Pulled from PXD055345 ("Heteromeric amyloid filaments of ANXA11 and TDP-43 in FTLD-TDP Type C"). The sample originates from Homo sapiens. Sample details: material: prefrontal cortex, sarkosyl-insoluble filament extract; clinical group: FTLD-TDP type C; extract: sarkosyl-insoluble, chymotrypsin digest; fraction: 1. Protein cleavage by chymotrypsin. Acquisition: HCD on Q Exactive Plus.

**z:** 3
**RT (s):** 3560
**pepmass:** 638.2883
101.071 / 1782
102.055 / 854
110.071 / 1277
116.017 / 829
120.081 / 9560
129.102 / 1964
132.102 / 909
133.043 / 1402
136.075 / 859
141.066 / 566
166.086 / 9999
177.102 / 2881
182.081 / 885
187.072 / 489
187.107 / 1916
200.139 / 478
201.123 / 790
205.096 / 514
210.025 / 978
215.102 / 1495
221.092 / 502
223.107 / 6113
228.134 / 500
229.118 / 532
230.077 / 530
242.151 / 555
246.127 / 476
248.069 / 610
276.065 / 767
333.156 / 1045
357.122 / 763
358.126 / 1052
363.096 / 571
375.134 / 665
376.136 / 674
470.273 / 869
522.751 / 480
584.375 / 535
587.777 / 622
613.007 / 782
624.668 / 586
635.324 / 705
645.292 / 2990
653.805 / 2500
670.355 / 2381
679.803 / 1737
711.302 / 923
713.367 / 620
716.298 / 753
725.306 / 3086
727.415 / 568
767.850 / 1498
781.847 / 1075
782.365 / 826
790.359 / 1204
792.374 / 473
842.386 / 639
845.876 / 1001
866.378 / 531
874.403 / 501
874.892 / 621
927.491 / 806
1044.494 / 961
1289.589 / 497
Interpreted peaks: y1 (166.09), y2 (223.11), b2 (215.10), b4 (470.27), b6 (727.42), b8 (927.49), b10++ (587.78), b11 (1289.59), b11++ (645.29), b12++ (725.31), b13++ (781.85), b14++ (845.88), b15++ (874.40), y2-H2O (205.10), y3-H2O (333.16), b12-H2O++ (716.30), a2 (187.11), int. LQ (242.15), int. SC[+57.0215] (248.07), int. C[+57.0215]D (276.07), int. SC[+57.0215]D (363.10), immonium Q (101.07), immonium E (102.06), immonium F (120.08), immonium C(cam) (133.04)
Best hit: DVVRKEAESC[+57.0215]DC[+57.0215]LQGF (confident, 99%)
Mods: carbamidomethylation on C10 and carbamidomethylation on C12; Chemical formula: C78H125N23O29S2; Precursor mass error: -1.3 ppm; Explained intensity: 58%; Bond coverage: 10 of 15